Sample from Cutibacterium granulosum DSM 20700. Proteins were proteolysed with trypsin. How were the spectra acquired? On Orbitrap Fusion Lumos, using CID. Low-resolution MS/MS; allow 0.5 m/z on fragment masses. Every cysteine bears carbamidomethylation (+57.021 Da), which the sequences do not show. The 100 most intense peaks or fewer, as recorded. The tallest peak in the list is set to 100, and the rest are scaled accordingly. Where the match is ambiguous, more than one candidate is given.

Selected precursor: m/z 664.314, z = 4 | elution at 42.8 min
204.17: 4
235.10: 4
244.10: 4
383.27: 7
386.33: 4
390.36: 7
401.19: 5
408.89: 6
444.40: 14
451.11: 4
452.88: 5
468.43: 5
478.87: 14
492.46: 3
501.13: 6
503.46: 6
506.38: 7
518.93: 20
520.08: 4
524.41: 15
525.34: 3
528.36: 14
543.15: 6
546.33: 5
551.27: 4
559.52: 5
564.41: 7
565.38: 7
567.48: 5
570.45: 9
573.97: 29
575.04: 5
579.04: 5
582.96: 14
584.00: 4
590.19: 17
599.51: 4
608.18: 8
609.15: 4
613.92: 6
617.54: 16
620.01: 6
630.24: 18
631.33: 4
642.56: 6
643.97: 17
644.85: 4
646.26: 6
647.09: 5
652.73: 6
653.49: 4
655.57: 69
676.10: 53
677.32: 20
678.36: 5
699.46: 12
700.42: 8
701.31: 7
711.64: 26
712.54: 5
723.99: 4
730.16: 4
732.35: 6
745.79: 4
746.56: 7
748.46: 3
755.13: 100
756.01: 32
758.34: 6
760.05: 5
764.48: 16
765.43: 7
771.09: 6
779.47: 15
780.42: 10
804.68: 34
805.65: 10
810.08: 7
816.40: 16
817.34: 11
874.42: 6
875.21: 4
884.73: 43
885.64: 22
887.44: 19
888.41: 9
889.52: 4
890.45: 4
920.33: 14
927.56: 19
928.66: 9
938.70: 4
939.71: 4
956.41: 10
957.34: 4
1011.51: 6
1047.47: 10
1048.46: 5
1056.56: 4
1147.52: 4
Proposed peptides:
1. RNDDEWACVSAWQTRPDGVHVR - 99%
Mods: only the fixed ones
Molecular formula: C112H168N38O36S
Share of listed intensity explained: 49%
Backbone bonds with an ion: 13 of 21
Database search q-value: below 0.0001
From protein: Succinate dehydrogenase (sdhA, A0A9X5LTU8)
Position in protein: 611-632
Order taken from the database: R1-D3, T14-R15, P16-D17, G18-R22
Annotated peaks:
755.13 y13^2
676.10 y11^2
884.73 y15^2
804.68 y14^2
573.97 b9^2
711.64 y12^2
518.93 y9^2
887.44 b7
630.24 b5
590.19 y15^3
643.97 b11-18^2
816.40 b6
617.54 b10^2
779.47 y7
524.41 b8^2
444.40 b7^2
582.96 y10^2
920.33 y16^2
817.34 b6 13C
1047.47 b8
780.42 y7 13C
888.41 b7 13C
501.13 b4
1048.46 b8 13C
567.48 y5
386.33 b3
631.33 b5 13C